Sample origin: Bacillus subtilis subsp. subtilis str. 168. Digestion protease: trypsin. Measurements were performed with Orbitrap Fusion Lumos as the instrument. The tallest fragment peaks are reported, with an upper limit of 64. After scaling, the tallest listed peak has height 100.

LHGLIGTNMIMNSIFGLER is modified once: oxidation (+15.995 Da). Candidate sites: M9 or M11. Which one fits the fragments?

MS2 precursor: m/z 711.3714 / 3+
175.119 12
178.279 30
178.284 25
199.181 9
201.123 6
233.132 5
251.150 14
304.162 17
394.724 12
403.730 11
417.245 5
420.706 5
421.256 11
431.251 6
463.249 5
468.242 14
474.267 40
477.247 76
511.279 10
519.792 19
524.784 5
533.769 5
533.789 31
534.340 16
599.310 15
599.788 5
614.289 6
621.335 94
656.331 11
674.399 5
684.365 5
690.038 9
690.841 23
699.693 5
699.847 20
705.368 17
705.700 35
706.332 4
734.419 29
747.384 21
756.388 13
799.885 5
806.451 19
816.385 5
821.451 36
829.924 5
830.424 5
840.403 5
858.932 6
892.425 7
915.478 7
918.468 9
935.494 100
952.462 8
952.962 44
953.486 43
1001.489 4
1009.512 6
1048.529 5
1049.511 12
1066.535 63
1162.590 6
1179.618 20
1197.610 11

b9²⁺ at 477.247, b9 at 953.486 and y9 at 1066.535 will fit M9 but will not fit M11. It sits on M9: LHGLIGTNM[+15.9949]IMNSIFGLER.

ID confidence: firm
Marked peaks:
y1: 175.119
internal SI: 201.123
b2: 251.150
y2: 304.162
b8-H2O²⁺: 394.724
b8²⁺: 403.730
y3: 417.245
b4: 421.256
y4: 474.267
b9²⁺: 477.247
b10-H2O²⁺: 524.784
y9²⁺: 533.769
b10²⁺: 533.789
b5: 534.340
b11²⁺: 599.310
y5: 621.335
b12²⁺: 656.331
b7-H2O: 674.399
p-CH4SO³⁺: 690.038
b13-H2O²⁺: 690.841
b13²⁺: 699.847
p-H2O³⁺: 705.368
p-NH3³⁺: 705.700
y6: 734.419
b14-H2O²⁺: 747.384
b14²⁺: 756.388
y14²⁺: 799.885
b8: 806.451
y7: 821.451
b15²⁺: 829.924
b15²⁺ iso1: 830.424
y8-NH3: 918.468
y8: 935.494
b9: 953.486
y18-NH3²⁺: 1001.489
y9-H2O: 1048.529
y9-NH3: 1049.511
y9: 1066.535
y10-NH3: 1162.590
y10: 1179.618
b11: 1197.610